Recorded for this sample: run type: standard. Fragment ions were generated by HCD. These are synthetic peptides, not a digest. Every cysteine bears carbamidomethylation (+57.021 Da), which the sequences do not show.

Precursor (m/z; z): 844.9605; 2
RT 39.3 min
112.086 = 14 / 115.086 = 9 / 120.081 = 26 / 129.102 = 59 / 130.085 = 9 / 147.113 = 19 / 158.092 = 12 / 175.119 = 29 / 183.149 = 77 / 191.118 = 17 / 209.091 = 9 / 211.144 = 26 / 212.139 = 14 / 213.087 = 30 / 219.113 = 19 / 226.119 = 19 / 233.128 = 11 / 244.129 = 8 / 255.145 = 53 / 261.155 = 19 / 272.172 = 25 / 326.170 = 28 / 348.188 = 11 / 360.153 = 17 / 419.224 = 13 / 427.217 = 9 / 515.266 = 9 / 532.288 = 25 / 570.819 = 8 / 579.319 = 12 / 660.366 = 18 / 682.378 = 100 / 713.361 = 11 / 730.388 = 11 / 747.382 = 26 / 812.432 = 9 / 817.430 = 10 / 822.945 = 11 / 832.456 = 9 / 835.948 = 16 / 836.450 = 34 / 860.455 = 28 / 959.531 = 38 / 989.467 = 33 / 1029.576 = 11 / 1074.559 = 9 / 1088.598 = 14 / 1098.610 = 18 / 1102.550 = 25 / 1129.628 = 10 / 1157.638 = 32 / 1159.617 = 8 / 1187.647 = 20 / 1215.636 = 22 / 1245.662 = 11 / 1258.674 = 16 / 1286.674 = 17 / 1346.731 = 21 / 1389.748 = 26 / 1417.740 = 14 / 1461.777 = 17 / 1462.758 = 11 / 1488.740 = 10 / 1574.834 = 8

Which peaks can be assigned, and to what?
112.09 -> R-NH3 immonium, 120.08 -> F immonium, 158.09 -> y1-NH3, 175.12 -> y1, 183.15 -> a2, 211.14 -> b2, 226.12 -> int(QP), 255.15 -> y2-NH3, 272.17 -> y2, 326.17 -> b3, 427.22 -> b4, 515.27 -> y4-NH3, 532.29 -> y4, 579.32 -> b10 2+, 682.38 -> y11 2+, 713.36 -> b6-NH3, 730.39 -> b6, 747.38 -> y6, 812.43 -> b7-NH3, 835.95 -> precursor-H2O 2+, 836.45 -> precursor-NH3 2+, 860.46 -> y7, 959.53 -> y8, 1029.58 -> b9, 1098.61 -> y9-NH3, 1157.64 -> b10, 1245.66 -> y10-NH3, 1346.73 -> y11-NH3, 1389.75 -> a12, 1417.74 -> b12, 1574.83 -> y13-NH3

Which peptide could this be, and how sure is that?
PLDTFRVLSQPYPR
Reliability: 0.99

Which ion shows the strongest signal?
At m/z 682.378: y11 2+, corresponding to the last 11 residues (TFRVLSQPYPR), charge 2+.

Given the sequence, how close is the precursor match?
Taking 844.9596 as the calculated m/z, the error equals +1.1 ppm.

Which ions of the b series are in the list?
b2, b3, b4, b6, b9, b10 and b12.